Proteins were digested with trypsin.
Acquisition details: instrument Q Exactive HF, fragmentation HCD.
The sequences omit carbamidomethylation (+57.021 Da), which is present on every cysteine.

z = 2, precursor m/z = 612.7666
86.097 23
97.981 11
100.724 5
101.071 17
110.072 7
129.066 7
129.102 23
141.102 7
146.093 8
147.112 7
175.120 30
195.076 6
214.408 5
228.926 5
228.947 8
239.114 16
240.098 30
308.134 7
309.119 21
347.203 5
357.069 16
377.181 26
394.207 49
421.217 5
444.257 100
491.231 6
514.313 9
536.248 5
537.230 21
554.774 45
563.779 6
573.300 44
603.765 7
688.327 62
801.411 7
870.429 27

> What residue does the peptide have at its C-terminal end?
Arginine (R)

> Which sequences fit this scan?
QQS(+79.97)LDEPATR
Conf.: 99%
Other contenders: none found

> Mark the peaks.
175.120 y1, 347.203 y3, 444.257 y4, 573.300 y5, 688.327 y6, 801.411 y7, 870.429 y8-H3PO4, 239.114 b2-H2O, 240.098 b2-NH3, 101.071 a1, 563.779 prec-H3PO4++, 603.765 prec-H2O++, 86.097 immonium L/I

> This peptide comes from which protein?
Fibronectin type-III domain-containing protein (CELE_R07E4.1, H2KZC1), residues 136 to 145.

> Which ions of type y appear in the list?
y1, y3, y4, y5, y6 and y7.

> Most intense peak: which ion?
m/z 444.257 is labelled y4, which refers to the last 4 residues (PATR), charge 1+.